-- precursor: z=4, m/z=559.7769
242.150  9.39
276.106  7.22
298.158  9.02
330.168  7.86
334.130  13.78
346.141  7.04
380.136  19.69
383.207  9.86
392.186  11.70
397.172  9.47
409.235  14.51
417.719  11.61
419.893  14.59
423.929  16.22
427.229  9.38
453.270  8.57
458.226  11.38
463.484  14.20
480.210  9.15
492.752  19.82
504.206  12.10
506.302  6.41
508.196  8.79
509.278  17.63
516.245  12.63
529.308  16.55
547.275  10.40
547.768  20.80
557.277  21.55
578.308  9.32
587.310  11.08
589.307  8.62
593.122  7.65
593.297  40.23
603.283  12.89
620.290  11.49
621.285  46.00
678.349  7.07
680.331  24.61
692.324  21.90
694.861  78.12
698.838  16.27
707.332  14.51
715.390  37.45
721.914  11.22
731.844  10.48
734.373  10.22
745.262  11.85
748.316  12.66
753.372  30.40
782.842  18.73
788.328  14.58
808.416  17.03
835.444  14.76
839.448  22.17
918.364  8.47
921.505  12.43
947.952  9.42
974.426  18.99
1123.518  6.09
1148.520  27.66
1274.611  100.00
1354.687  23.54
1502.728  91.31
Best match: LQTDYIDLYQMHWPERK 0.90
Modified residues: none | Calculated monoisotopic mass: 2235.0783 Da | Error: +0.1 ppm | Intensity explained: 38% | Bond coverage: 7 of 16 | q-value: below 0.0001 | Order taken from the database: L1-Q2, T3-D4, D7-L8, Y9-H12, P14-K17
Labelled peaks:
b2: 242.150
PER internal: 383.207
y6-H2O++: 417.719
b4: 458.226
y4: 529.308
y8-H2O++: 547.275
y8-NH3++: 547.768
a5: 593.297
b5-H2O: 603.283
b5: 621.285
y5: 715.390
b6: 734.373
y12++: 808.416
y9: 1274.611
y11: 1502.728

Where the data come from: The biological source of the sample is Flavobacterium johnsoniae. The digest was prepared with trypsin. Tandem mass spectra were obtained on timsTOF Pro.